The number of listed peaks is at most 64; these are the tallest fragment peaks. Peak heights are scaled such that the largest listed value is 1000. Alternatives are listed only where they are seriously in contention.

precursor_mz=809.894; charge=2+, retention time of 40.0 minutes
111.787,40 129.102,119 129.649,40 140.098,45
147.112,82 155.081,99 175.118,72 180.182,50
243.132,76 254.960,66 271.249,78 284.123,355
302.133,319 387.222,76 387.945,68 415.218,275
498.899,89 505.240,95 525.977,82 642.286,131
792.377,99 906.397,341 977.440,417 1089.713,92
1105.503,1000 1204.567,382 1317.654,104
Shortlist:
* ATELVQATYHNSER (99%)
Matched intensity: 80%; Protein match: PTCD2 (MEDL_17303, A0A8S3R165); Position in protein: 204-217; Measured neutral mass: 1617.773 Da
Peak labels:
155.081,b2-H2O
175.118,y1
243.132,internal-EL
284.123,b3-H2O
302.133,b3
387.222,a4
415.218,b4
505.240,y4
642.286,y5
906.397,y7
977.440,y8
1105.503,y9
1204.567,y10
1317.654,y11

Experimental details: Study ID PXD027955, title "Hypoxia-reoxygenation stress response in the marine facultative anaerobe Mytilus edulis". Material from Mytilus edulis was analysed. The study tests how isolated mitochondria of the blue mussel respond to acute hypoxia-reoxygenation stress (10 min anoxia then 15 min reoxygenation) compared with normoxic controls. Enriched mitochondrial phosphoproteins were analysed by label-free LC-MS/MS in five biological replicates per condition. Sample conditions: material: digestive gland mitochondria; extract: phosphoprotein enrichment; treatment: hypoxia-reoxygenation (10 min anoxia, 15 min reoxygenation). The digestion used trypsin. Instrument: Q Exactive.